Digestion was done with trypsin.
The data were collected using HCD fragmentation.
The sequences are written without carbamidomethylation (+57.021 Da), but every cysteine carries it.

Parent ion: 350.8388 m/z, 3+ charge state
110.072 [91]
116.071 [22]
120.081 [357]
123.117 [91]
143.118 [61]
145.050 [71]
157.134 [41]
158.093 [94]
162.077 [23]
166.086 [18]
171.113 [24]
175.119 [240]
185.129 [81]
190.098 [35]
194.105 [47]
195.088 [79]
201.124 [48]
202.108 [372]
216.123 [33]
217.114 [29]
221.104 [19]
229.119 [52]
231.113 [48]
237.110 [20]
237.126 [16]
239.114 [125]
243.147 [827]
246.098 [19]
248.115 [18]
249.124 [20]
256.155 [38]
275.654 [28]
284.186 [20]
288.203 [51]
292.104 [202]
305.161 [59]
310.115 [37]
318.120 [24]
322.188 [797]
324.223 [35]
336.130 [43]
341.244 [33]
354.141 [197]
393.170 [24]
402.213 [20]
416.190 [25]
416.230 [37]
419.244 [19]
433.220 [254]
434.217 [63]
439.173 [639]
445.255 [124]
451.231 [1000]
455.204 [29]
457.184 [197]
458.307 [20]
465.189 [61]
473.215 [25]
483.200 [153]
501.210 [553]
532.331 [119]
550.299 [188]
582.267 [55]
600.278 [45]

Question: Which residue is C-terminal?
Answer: It is arginine (R).

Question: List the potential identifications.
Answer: HTN(+0.98)FVEFR, probability 99%

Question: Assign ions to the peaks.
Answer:
y1: 175.119
y2: 322.188
y3: 451.231
y4: 550.299
y4^2: 275.654
b2: 239.114
b3: 354.141
b4: 501.210
b5: 600.278
y1-NH3: 158.093
y2-NH3: 305.161
y3-H2O: 433.220
y3-H2O^2: 217.114
b2-H2O: 221.104
b3-H2O: 336.130
b4-H2O: 483.200
b5-H2O: 582.267
a4: 473.215
int VE-CO: 201.124
int VE: 229.119
imm H: 110.072
imm F: 120.081

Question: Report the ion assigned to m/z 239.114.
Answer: The ion b2 accounts for m/z 239.114: the first 2 residues (HT), charge 1+.